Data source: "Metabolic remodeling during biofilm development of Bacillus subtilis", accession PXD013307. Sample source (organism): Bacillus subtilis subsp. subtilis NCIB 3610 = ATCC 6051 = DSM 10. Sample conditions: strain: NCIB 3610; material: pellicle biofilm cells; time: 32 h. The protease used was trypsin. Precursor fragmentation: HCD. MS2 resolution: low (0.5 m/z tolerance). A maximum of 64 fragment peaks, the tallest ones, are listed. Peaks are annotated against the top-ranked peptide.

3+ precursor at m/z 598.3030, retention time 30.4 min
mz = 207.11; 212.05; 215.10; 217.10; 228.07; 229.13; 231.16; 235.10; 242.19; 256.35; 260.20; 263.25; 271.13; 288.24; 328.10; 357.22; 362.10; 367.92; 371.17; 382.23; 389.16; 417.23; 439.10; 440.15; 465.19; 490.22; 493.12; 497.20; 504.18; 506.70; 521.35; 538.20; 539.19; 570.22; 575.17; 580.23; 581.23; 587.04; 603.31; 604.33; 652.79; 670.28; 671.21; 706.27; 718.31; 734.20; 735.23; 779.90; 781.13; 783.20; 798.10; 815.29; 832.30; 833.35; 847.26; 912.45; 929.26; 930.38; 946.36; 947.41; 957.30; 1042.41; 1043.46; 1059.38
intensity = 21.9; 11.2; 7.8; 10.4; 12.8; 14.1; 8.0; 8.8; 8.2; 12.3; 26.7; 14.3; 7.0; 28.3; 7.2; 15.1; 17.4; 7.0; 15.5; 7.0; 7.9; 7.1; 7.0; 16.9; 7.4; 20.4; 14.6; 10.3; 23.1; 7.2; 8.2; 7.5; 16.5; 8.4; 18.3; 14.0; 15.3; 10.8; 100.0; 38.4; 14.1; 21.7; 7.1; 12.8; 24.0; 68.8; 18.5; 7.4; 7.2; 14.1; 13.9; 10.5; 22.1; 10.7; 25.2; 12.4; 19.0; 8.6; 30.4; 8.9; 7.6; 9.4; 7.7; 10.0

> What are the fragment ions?
260.20 (y2 +LK) | 389.16 (y3 +E) | 490.22 (y4 +T) | 718.31 (y6 +NN) | 832.30 (y7 +N) | 946.36 (y8 +N) | 1059.38 (y9 +I) | 242.19 (b2 +KI) | 357.22 (b3 +D) | 504.18 (b4 +M[Oxidation]) | 603.31 (b5 +V) | 734.20 (b6 +M) | 367.92 (b6²⁺) | 847.26 (b7 +I) | 538.20 (b9²⁺ +NN) | 652.79 (b11²⁺ +NN) | 371.17 (y3-H2O) | 735.23 (b6 iso1) | 833.35 (y7 iso1) | 947.41 (y8 iso1)

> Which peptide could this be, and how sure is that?
KIDM[Oxidation]VMINNNNTELK
Match probability: 85%
Not ruled out: KIDMVM[Oxidation]INNNNTELK, probability 15%
The site of the modification is ambiguous.

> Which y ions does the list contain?
y2, y3, y4, y6, y7, y8 and y9.

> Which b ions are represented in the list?
b2, b3, b4, b5, b6, b7, b9 and b11.

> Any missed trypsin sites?
Yes: after K1 (1 in all).